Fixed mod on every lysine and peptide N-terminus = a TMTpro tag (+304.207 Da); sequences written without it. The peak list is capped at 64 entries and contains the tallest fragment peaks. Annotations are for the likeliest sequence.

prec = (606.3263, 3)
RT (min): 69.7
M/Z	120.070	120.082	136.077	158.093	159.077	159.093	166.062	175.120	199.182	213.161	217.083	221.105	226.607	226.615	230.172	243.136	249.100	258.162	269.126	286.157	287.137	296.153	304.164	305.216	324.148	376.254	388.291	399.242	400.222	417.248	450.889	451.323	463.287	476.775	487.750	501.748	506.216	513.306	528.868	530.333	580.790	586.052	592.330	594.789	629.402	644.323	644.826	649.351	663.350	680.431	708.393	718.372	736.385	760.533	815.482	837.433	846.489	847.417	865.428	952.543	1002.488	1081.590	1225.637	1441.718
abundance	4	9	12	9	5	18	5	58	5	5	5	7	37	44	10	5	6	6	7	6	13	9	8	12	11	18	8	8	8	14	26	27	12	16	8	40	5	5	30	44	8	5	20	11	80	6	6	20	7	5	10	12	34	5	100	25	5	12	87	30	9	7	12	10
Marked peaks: y1-NH3 158.093, immonium W 159.093, y1 175.120, int. VL 213.161, int. SE 217.083, int. IE 243.136, int. WV-CO 258.162, int. WV 286.157, y2-NH3 287.137, int. HW-CO 296.153, y2 304.164, tag ion 305.216, int. HW 324.148, b1 376.254, y3-H2O 399.242, y3-NH3 400.222, y3 417.248, b2 463.287, y7(2+) 476.775, b7(2+) 501.748, y4-NH3 513.306, y4 530.333, b3 592.330, b8(2+) 594.789, y5 629.402, b9(2+) 644.323, b9(2+) 13C 644.826, b4 649.351, a5 708.393, b5-H2O 718.372, b5 736.385, y6 815.482, a6 837.433, b6-H2O 847.417, b6 865.428, y7 952.543, b7 1002.488, y8 1081.590, y10 1225.637, y12 1441.718
Likeliest peptide: ASEGSEHWVLIER
How sure: secure
Runners-up: none close
Calculated monoisotopic mass: 1815.9440 Da
Precursor error: +7.2 ppm
Share of listed intensity explained: 74%
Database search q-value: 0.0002
Source protein: Erythrocyte membrane protein band 4.1 like 1 (Epb41l1, E9PV14)
Location: 553-565
Order not fixed by the main ion series: none

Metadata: The specimen is from Mus musculus. The study examines how protein solubility changes in mouse neocortex during aging, profiling the insoluble proteome (insolubilome) as a readout of proteostasis. Neocortex tissue fractions from mice of different ages were labelled with 18-plex TMT, pooled and fractionated, so every run contains all conditions. Sample conditions: run type: fraction series; material: neocortex; fraction: basic pH fraction 54. Digestion: trypsin. Which instrument and fragmentation? Orbitrap Exploris 480 and HCD.